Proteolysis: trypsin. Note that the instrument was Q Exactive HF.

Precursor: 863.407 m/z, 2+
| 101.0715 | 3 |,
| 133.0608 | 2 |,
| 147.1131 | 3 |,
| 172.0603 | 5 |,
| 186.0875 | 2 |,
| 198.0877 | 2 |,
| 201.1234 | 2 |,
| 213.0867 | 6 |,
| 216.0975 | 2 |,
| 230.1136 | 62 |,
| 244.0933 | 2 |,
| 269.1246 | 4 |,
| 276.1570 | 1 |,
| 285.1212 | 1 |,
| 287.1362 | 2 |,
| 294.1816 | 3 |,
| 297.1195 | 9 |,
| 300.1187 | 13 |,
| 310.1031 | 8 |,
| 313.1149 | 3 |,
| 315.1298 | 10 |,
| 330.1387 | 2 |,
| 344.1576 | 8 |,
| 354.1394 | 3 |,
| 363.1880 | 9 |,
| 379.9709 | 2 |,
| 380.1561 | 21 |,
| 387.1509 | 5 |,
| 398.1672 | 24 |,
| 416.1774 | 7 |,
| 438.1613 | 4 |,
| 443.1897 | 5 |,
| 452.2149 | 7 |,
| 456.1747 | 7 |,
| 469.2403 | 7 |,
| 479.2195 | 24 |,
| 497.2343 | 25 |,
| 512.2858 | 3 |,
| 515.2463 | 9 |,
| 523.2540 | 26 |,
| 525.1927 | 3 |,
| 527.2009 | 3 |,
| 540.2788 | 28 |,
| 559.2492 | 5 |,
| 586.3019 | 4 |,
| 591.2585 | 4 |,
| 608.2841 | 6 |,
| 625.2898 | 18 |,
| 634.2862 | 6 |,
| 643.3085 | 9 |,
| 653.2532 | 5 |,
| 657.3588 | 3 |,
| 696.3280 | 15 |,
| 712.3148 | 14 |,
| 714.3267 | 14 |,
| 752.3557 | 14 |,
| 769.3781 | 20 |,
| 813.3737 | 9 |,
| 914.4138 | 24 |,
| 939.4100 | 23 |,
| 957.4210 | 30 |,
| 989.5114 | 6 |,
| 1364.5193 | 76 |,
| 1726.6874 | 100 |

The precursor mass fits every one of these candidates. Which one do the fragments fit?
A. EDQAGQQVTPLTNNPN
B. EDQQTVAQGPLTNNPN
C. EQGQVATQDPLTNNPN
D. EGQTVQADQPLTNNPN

Answer: D

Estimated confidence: near certain
Ion assignments:
- Imm-Q, 101.0715
- y1, 133.0608
- y2-NH3, 213.0867
- y2, 230.1136
- a3, 287.1362
- b3-H2O, 297.1195
- b3, 315.1298
- internal-TNN, 330.1387
- y3, 344.1576
- b4-H2O, 398.1672
- b4, 416.1774
- internal-QADQ, 443.1897
- b5-H2O, 497.2343
- b5, 515.2463
- internal-PLTNN, 540.2788
- y5, 559.2492
- b6-H2O, 625.2898
- b6, 643.3085
- b7-H2O, 696.3280
- y7-NH3, 752.3557
- y7, 769.3781
- b9-H2O, 939.4100
- b9, 957.4210